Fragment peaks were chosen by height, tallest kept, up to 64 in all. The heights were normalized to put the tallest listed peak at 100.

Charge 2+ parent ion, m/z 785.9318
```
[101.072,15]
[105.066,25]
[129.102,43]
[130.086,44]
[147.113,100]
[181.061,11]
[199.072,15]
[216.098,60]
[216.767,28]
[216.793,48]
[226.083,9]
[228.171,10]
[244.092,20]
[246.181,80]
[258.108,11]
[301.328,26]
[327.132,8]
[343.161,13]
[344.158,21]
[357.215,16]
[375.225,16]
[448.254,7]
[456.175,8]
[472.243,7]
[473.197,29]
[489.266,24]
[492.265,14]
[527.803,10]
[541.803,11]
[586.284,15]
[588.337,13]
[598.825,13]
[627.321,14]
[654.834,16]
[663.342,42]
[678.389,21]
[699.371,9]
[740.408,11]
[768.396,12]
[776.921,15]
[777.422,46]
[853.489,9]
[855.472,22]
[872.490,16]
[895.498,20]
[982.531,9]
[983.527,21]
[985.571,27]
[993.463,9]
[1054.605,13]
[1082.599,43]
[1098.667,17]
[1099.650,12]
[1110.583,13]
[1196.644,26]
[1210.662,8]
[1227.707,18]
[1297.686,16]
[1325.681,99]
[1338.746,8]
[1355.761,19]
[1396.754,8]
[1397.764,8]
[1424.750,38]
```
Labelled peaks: 147.113 -> y1 +K; 246.181 -> y2 +V; 375.225 -> y3 +E; 489.266 -> y4 +N; 588.337 -> y5 +V; 872.490 -> y7 +RQ; 985.571 -> y8 +L; 1098.667 -> y9 +I; 1227.707 -> y10 +E; 1355.761 -> y11 +Q; 678.389 -> y11++; 216.098 -> b2 +SQ; 344.158 -> b3 +Q; 473.197 -> b4 +E; 586.284 -> b5 +I; 699.371 -> b6 +L; 855.472 -> b7 +R; 983.527 -> b8 +Q; 492.265 -> b8++; 1082.599 -> b9 +V; 541.803 -> b9++; 1196.644 -> b10 +N; 598.825 -> b10++; 1325.681 -> b11 +E; 663.342 -> b11++; 1424.750 -> b12 +V; 129.102 -> y1-H2O; 130.086 -> y1-NH3; 228.171 -> y2-H2O; 357.215 -> y3-H2O; 472.243 -> y4-NH3; 1210.662 -> y10-NH3; 1338.746 -> y11-NH3; 199.072 -> b2-NH3; 327.132 -> b3-NH3; 456.175 -> b4-NH3; 654.834 -> b11-NH3++; 1054.605 -> a9; 1297.686 -> a11; 1396.754 -> a12; 776.921 -> parent-H2O++; 777.422 -> parent-NH3++; 226.083 -> internal NE-H2O; 244.092 -> internal NE; 258.108 -> internal QE; 343.161 -> internal VNE; 101.072 -> imm(Q); 1397.764 -> a12 isotope
Proposed sequence: SQQEILRQVNEVK
Confidence: 99%
PTMs: none
Elemental formula: C66H115N21O23
Error: +1.0 ppm
Matched intensity: 82%
Cleavages seen: 11 of 12
From protein: Protein ERGIC-53 (Lman1, Q9D0F3)
Protein's organism: Mus musculus
Precursor neutral mass: 1569.849 Da
Order taken from the database: S1-Q2

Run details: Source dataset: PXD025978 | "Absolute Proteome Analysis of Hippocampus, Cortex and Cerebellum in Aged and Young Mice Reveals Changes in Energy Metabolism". The material is from Mus musculus. The sample: strain: C57BL/10J; extract: SDS lysate, MED FASP LysC and trypsin digest. Cleavage enzyme: trypsin. Data were collected with HCD fragmentation on Q Exactive HF.